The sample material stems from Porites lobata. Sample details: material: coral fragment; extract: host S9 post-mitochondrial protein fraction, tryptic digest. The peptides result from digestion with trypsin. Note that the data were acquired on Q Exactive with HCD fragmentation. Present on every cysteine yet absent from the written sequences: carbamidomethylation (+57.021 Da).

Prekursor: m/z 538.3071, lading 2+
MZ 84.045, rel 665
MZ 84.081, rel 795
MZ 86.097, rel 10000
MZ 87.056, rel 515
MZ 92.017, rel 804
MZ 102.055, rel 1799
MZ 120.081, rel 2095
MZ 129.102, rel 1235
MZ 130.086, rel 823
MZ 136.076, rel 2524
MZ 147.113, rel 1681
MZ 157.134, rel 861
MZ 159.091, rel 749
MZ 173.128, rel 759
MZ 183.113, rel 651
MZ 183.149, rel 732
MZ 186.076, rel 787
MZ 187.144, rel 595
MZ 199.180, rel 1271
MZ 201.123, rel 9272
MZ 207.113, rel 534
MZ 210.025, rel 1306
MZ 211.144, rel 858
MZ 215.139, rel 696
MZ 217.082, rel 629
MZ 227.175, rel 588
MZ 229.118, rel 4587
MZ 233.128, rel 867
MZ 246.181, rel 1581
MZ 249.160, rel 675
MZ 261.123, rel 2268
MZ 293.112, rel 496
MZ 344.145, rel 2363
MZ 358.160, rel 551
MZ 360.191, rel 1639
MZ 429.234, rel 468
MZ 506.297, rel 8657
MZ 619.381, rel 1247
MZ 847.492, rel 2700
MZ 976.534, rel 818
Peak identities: 147.113 -> y(1), 246.181 -> y(2), 506.297 -> y(4), 619.381 -> y(5), 847.492 -> y(7), 976.534 -> y(8), 229.118 -> b(2), 344.145 -> b(3), 129.102 -> y(1)-H2O, 130.086 -> y(1)-NH3, 201.123 -> a(2), 183.149 -> internal IP-CO, 199.180 -> internal LI-CO, 211.144 -> internal IP, 227.175 -> internal LI, 233.128 -> internal PY-CO, 261.123 -> internal PY, 358.160 -> internal EDL, 360.191 -> internal PYV, 84.045 -> imm. E-H2O, 84.081 -> imm. K-NH3, 86.097 -> imm. L/I, 102.055 -> imm. E, 136.076 -> imm. Y
Putative peptide: VEDLIPYVK
Posterior probability: 0.99
PTMs: none
Chemical formula: C51H82N10O15
Share of listed intensity explained: 83%
Backbone bonds with an ion: 7 of 8
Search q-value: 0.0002
Protein match: Amidohydrolase-related domain-containing protein (PLOB_00022826, A0ABN8NN12)
Protein positions: 215-223
Taxon: Porites lobata
Measured neutral mass: 1074.600 Da
Order taken from the database: P6-Y7